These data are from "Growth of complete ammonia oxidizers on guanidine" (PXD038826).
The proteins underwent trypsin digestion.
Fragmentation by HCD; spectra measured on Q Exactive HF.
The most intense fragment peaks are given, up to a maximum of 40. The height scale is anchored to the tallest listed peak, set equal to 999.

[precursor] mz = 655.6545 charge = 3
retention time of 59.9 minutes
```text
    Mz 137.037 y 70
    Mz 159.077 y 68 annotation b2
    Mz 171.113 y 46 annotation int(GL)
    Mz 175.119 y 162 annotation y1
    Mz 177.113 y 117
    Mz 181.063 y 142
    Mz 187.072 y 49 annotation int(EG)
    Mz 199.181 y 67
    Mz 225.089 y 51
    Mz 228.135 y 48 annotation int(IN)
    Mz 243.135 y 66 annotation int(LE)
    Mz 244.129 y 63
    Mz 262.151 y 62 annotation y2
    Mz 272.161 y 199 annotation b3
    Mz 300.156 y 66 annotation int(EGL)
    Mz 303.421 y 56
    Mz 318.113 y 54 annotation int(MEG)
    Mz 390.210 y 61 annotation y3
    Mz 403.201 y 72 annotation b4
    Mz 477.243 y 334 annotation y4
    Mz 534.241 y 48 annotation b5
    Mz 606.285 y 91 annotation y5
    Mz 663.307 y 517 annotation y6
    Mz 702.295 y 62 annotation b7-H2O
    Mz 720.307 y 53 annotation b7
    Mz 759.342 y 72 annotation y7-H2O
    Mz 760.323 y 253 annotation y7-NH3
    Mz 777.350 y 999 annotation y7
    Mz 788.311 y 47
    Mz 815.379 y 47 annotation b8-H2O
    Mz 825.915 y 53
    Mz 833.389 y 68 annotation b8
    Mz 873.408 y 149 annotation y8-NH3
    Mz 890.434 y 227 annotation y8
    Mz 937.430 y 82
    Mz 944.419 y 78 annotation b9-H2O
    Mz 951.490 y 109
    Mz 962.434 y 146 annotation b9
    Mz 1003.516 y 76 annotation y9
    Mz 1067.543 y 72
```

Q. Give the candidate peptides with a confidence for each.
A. TGLMMEGLELINGESQSR
Estimated confidence: almost certain, 99%

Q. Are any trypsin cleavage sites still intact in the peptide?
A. No site was missed.